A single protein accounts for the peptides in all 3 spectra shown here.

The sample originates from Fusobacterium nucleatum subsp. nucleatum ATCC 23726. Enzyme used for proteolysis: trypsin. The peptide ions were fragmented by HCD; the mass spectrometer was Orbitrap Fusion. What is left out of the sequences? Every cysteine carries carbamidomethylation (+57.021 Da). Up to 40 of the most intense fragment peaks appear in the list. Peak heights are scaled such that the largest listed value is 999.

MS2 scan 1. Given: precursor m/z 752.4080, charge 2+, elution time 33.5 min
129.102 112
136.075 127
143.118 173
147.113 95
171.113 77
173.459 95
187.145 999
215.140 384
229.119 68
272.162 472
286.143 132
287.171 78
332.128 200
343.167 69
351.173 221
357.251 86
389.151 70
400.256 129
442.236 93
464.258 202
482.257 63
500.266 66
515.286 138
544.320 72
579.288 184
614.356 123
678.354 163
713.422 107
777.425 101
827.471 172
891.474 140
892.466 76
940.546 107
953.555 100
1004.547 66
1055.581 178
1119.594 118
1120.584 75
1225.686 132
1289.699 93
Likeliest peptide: TLGIDLNVVDIGM(ox)K
P(correct): 99%
Fragment assignments:
ion	m/z
y1 +K	147.113
y3 +GM(ox)	351.173
y4 +I	464.258
y5 +D	579.288
y6 +V	678.354
y7 +V	777.425
y8 +N	891.474
y9 +L	1004.547
y10 +D	1119.594
y12 +GI	1289.699
b2 +TL	215.140
b3 +G	272.162
b5 +ID	500.266
y1-H2O	129.102
y3-CH4SO	287.171
y4-CH4SO	400.256
y5-CH4SO	515.286
y6-CH4SO	614.356
y7-CH4SO	713.422
y8-CH4SO	827.471
y10-CH4SO	1055.581
y12-CH4SO	1225.686
b5-H2O	482.257
a2	187.145
int LG-CO	143.118
int LG	171.113
int ID	229.119
int GID	286.143
int DLN	343.167
int DLNV	442.236

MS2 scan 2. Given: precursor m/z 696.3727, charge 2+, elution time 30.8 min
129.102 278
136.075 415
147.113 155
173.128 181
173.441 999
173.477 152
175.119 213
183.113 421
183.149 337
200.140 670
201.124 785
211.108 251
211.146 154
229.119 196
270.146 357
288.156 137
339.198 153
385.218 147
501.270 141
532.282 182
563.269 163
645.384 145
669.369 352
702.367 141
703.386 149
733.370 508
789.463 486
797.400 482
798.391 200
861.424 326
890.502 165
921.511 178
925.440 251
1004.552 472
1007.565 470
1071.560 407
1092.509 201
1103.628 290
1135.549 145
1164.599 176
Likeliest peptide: NIQDYLLFTHK
P(correct): 98%
Fragment assignments:
ion	m/z
y1 +K	147.113
y3 +TH	385.218
y4 +F	532.282
y5 +L	645.384
y7 +YL	921.511
y9 +QD	1164.599
y1-H2O	129.102
b2-NH3	211.108
a2	200.140
imm(Y)	136.075

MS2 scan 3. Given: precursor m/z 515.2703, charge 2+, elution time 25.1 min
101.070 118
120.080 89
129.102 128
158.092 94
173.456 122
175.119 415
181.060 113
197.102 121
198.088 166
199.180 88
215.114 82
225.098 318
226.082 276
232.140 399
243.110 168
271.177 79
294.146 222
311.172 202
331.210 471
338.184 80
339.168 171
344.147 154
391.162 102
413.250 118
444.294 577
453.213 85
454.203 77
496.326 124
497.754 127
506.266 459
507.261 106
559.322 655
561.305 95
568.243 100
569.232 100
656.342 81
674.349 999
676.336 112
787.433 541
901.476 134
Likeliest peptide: QNIDDIVGR
P(correct): 99%
Fragment assignments:
ion	m/z
y1 +R	175.119
y2 +G	232.140
y3 +V	331.210
y4 +I	444.294
y5 +D	559.322
y6 +D	674.349
y7 +I	787.433
y8 +N	901.476
b2 +QN	243.110
y1-NH3	158.092
y6-H2O	656.342
b2-H2O	225.098
b2-NH3	226.082
b3-H2O	338.184
b3-NH3	339.168
b4-H2O	453.213
b5-H2O	568.243
a1	101.070
a2	215.114
precursor-H2O^2	506.266
int IDD	344.147

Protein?
Nicotinate-nucleotide--dimethylbenzimidazole phosphoribosyltransferase (cobT, Q8RF14).

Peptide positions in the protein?
TLGIDLNVVDIGMK (107-120), QNIDDIVGR (197-205), NIQDYLLFTHK (284-294).

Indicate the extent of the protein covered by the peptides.
The peptides include 34 of the 354 residues of the protein (10%).